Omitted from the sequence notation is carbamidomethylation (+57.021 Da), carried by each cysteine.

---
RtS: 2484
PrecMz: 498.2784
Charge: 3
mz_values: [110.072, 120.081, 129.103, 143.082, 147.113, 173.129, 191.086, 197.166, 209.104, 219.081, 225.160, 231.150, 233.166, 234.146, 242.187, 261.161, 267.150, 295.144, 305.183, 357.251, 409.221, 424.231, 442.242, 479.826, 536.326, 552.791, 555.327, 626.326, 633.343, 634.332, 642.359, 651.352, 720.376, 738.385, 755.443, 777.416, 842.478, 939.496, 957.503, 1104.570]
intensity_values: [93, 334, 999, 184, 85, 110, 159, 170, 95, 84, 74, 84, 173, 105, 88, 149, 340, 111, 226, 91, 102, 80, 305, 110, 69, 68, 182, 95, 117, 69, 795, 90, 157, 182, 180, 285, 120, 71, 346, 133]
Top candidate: KIFFN[+0.9840]SLSLHASK, 99%
Chemical formula: C70H109N17O19
Intensity explained: 83%
Backbone bonds with an ion: 11 of 12
From protein: Conserved oligomeric Golgi complex subunit 6 (COG6, Q9Y2V7)
Organism: Homo sapiens
Neutral mass: 1491.813 Da
Residues the ladder does not order: K1-I2
Fragment matches:
110.072	immonium H
120.081	immonium F
129.103	y1-H2O+
147.113	y1+
209.104	internal-HA
225.160	b2-NH3+
233.166	internal-IF-CO
234.146	y2+
242.187	b2+
261.161	internal-IF
267.150	internal-FF-CO
295.144	internal-FF
305.183	y3+
409.221	internal-SLHA
424.231	y4-H2O+
442.242	y4+
536.326	b4+
552.791	y10++
555.327	y5+
626.326	y11++
633.343	b5-H2O+
634.332	b5-NH3+
642.359	y6+
651.352	b5+
720.376	b6-H2O+
738.385	b6+
755.443	y7+
842.478	y8+
939.496	y9-H2O+
957.503	y9+
1104.570	y10+

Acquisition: In terms of species, the sample is from Homo sapiens. Peptides were produced with trypsin as the protease. Ion dissociation was performed by HCD.